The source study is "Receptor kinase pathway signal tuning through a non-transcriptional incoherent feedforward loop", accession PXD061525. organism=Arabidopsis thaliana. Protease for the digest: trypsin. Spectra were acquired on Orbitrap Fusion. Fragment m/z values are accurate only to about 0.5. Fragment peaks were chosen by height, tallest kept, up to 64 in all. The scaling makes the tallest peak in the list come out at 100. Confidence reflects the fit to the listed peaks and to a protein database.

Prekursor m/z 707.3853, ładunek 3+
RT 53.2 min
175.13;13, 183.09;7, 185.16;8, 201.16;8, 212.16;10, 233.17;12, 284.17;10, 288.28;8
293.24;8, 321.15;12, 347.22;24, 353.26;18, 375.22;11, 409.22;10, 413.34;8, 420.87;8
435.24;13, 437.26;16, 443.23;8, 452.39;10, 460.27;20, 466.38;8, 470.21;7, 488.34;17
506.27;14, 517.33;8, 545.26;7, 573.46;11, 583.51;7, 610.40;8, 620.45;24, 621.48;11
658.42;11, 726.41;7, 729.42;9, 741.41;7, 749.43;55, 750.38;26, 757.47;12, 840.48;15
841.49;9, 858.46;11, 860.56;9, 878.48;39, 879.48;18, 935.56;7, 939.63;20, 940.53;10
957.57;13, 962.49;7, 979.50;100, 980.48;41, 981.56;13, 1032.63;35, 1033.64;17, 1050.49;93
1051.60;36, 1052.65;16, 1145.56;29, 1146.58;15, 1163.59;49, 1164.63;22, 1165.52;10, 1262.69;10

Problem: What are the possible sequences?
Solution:
* GGPYIGLVTVIATEENAFLR (almost certain)

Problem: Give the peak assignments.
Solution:
y1	175.13
y2	288.28
y3	435.24
y4	506.27
y5	620.45
y6	749.43
y7	878.48
y8	979.50
y9	1050.49
y10	1163.59
y11	1262.69
b3	212.16
b4	375.22
b6	545.26
b7	658.42
b8	757.47
b9	858.46
b10	957.57
y8-NH3	962.49
y10-H2O(2+)	573.46
b9-H2O	840.48
a4	347.22
a5	460.27
a6	517.33
a8	729.42
b5 or y4-H2O	488.34
y5 M+1	621.48
y6 M+1	750.38
b9-H2O M+1	841.49
y7 M+1	879.48
y8 M+1	980.48
y9 M+1	1051.60
y10 M+1	1164.63

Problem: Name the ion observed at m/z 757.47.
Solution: The peak at m/z 757.47 is assigned to b8, which represents the first 8 residues (GGPYIGLV), charge 1+.

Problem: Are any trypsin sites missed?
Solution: No missed sites.

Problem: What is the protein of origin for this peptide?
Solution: (thale cress) hypothetical protein (AT9943_LOCUS16537, A0A7G2F0J1), residues 333 to 352 (not unique: other genes encoding it, 5).